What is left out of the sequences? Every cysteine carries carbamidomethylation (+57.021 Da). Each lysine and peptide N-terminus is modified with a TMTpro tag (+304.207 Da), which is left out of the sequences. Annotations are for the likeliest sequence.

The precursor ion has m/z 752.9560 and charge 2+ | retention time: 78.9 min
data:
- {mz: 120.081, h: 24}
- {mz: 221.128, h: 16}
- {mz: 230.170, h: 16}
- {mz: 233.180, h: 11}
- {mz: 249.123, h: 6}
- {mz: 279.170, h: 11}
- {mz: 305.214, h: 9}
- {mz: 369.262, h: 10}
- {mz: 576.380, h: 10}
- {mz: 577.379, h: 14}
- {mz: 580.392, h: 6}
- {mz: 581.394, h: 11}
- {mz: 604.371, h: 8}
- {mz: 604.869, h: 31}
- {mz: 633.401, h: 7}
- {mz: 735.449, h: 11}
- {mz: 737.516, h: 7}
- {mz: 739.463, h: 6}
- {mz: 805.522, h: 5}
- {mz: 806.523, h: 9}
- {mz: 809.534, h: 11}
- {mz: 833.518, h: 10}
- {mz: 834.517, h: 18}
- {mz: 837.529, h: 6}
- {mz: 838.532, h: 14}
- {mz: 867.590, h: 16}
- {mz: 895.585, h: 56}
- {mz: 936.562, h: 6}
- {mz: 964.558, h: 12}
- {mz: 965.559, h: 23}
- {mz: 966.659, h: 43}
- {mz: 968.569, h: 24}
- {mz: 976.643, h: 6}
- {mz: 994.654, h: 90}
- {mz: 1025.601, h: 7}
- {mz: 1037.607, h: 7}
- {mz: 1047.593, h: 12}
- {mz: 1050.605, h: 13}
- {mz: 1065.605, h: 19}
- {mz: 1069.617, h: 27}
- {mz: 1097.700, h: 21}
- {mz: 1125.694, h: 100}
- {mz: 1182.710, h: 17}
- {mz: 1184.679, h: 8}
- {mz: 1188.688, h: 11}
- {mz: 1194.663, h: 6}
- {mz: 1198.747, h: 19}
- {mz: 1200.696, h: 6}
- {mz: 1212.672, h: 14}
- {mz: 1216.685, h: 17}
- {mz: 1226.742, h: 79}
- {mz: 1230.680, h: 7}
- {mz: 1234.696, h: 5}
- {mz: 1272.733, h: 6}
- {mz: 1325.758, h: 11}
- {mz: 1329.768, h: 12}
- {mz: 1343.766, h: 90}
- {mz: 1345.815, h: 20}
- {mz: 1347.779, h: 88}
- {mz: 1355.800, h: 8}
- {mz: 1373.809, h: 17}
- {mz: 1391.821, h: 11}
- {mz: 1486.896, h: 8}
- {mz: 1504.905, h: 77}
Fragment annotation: 279.170 [y2+], 737.516 [b1+], 895.585 [b3+], 994.654 [b4+], 1125.694 [b5+], 1226.742 [b6+], 1373.809 [b7+], 976.643 [b4-H2O+], 604.869 [b6-H2O++], 1355.800 [b7-H2O+], 867.590 [a3+], 966.659 [a4+], 1097.700 [a5+], 1198.747 [a6+], 1345.815 [a7+], 1504.905 [p+], 120.081 [immonium F], 305.214 [whole tag]
Top candidate: KGTVMTFL
Match confidence: confident
PTMs: only the fixed ones | Elemental formula: C57[13C]14H119N11[15N]4O17S | Share of listed intensity explained: 49% | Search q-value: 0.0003 | Measured neutral mass: 1503.897 Da | Order not shown by the fragments: G2-T3

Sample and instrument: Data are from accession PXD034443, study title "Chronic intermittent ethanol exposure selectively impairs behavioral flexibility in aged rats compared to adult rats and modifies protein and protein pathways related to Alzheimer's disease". Sampled organism(s): Rattus norvegicus. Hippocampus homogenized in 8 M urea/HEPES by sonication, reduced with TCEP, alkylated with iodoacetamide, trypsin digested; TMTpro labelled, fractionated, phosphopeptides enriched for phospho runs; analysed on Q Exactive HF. Recorded for this sample: material: hippocampus; time: aged (70 weeks old at start); tmt mix: ethanol gavage and water gavage rats; fraction: 20. Digestion of the proteins employed trypsin. Measured on Q Exactive HF.